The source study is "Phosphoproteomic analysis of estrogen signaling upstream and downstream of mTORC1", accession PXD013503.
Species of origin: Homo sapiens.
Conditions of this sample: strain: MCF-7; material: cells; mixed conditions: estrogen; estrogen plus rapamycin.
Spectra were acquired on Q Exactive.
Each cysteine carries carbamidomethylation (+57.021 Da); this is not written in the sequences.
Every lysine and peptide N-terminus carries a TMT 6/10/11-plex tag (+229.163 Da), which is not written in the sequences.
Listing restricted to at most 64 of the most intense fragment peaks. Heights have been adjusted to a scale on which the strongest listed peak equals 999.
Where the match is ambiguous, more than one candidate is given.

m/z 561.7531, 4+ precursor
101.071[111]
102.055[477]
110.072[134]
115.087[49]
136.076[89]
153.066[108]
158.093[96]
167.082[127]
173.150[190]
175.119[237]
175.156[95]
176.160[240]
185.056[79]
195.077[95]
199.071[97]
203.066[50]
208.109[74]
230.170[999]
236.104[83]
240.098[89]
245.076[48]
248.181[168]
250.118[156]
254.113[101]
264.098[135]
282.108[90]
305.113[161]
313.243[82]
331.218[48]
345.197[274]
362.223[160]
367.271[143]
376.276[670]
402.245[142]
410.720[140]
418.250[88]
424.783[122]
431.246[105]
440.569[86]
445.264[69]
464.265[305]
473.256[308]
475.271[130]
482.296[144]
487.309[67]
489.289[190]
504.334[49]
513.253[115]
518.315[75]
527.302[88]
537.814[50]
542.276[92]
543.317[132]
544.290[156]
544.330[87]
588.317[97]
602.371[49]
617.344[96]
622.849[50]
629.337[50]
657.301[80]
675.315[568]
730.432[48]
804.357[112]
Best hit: DQSDET[Phospho]S[Phospho]EDDKK
Assignment confidence: 90%
Other candidates: n/a
Modifications: phosphorylation on T6 and phosphorylation on S7
Molecular formula: C77[13C]12H147N18[15N]3O41P2
Calculated mass: 2242.9852 Da
Protein match: Transcriptional regulator ATRX (ATRX, P46100)
Observed mass: 2242.983 Da
Ion assignments:
101.071,immonium Q
102.055,immonium E
230.170,cleaved tag
345.197,b1
367.271,y2++
376.276,y1
424.783,y3++
445.264,a2
473.256,b2
482.296,y4++
537.814,y5-H2O++
542.276,b3-H2O
588.317,int DDK
657.301,b4-H2O
675.315,b4
804.357,b5